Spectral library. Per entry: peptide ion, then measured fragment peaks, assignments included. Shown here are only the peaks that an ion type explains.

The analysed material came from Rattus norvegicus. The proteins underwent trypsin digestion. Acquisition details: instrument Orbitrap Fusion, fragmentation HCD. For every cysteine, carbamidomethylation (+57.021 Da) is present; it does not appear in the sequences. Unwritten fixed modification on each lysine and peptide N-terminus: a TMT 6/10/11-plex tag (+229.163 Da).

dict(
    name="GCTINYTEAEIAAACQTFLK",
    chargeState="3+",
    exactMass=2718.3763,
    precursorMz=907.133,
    ms2=[(120.0807, 36, "F immonium"), (136.0756, 52, "Y immonium"), (230.1702, 100, "tag ion"), (376.2766, 98, "y1"), (447.2232, 11, "b2"), (489.3607, 33, "y2"), (548.2693, 24, "b3"), (636.4280, 13, "y3"), (661.3549, 44, "b4"), (737.4753, 16, "y4"), (775.3983, 55, "b5"), (938.4655, 22, "b6"), (1039.5084, 14, "b7"), (1238.6825, 13, "y9"), (1368.6292, 20, "b10")]
)
Conf.: very strong

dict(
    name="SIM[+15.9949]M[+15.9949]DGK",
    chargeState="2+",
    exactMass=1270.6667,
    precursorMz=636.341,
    ms2=[(230.1700, 67, "tag ion"), (289.2072, 16, "a1"), (317.2022, 40, "b1"), (376.2761, 13, "y1"), (402.2915, 47, "a2"), (430.2864, 24, "b2"), (433.2972, 100, "y2"), (513.3236, 13, "b3-CH4SO"), (548.3243, 19, "y3"), (577.3220, 5, "b3"), (604.3433, 45, "parent-CH4SO(2+)"), (631.3611, 14, "y4-CH4SO"), (775.3857, 10, "b5-CH4SO"), (778.3956, 3, "y5-CH4SO")]
)
Conf.: very strong

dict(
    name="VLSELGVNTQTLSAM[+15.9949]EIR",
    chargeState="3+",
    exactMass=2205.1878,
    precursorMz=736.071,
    ms2=[(158.0921, 6, "y1-NH3"), (175.1187, 26, "y1"), (230.1700, 100, "tag ion"), (288.2029, 8, "y2"), (301.2435, 9, "a1"), (329.2388, 14, "b1"), (442.3230, 9, "b2"), (529.3548, 6, "b3"), (630.4014, 5, "a4"), (640.3871, 5, "b4-H2O"), (658.3567, 15, "y6-CH4SO"), (658.3984, 24, "b4"), (771.4354, 5, "y7-CH4SO"), (771.4812, 6, "b5"), (828.5031, 26, "b6"), (872.4815, 7, "y8-CH4SO")]
)
Conf.: very strong